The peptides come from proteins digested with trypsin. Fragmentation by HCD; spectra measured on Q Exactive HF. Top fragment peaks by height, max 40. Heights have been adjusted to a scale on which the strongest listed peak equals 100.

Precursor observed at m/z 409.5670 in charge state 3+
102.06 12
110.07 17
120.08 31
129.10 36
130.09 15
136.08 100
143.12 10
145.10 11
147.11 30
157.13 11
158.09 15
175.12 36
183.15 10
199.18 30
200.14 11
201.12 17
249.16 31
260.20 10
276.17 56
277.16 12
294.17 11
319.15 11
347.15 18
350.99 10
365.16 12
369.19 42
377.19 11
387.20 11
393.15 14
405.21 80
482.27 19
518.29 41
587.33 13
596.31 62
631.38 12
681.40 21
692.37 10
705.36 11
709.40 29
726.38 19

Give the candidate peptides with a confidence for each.
RPDINLIETR
Estimated probability: 99%

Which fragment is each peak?
175.12 [y1]; 276.17 [y2]; 405.21 [y3]; 518.29 [y4]; 631.38 [y5]; 369.19 [b3]; 482.27 [b4]; 596.31 [b5]; 709.40 [b6]; 158.09 [y1-NH3]; 387.20 [y3-H2O]; 692.37 [b6-NH3]; 681.40 [a6]; 102.06 [Imm-E]

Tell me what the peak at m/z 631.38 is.
For m/z 631.38, the assignment is y5: the last 5 residues (LIETR), charge 1+.

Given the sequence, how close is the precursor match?
The mass error is +1.0 ppm, as the calculated m/z is 409.5666.